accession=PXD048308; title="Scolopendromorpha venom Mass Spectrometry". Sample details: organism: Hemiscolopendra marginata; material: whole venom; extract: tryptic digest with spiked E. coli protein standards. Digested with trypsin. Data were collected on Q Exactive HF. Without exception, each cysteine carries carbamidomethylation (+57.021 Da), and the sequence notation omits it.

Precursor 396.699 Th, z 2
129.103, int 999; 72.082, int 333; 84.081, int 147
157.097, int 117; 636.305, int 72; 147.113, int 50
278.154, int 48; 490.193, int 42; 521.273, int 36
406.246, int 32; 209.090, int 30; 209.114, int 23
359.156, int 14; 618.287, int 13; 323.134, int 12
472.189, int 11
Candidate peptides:
1) GVDDKMK: 99%
Elemental formula: C32H57N9O12S; Calculated mass: 791.3847 Da; Bonds covered: 5 of 6; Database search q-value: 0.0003; From protein: Cysteine-rich venom protein (A0A646QDZ6); Precursor neutral mass: 791.383 Da; Order not fixed by the main ion series: G1-V2
Peaks accounted for:
ion	m/z
V immonium	72.082
K-17 immonium	84.081
a2	129.103
y1	147.113
b2	157.097
y2	278.154
internal-DDK	359.156
y3	406.246
internal-DDKM	490.193
y4	521.273
y5-18	618.287
y5	636.305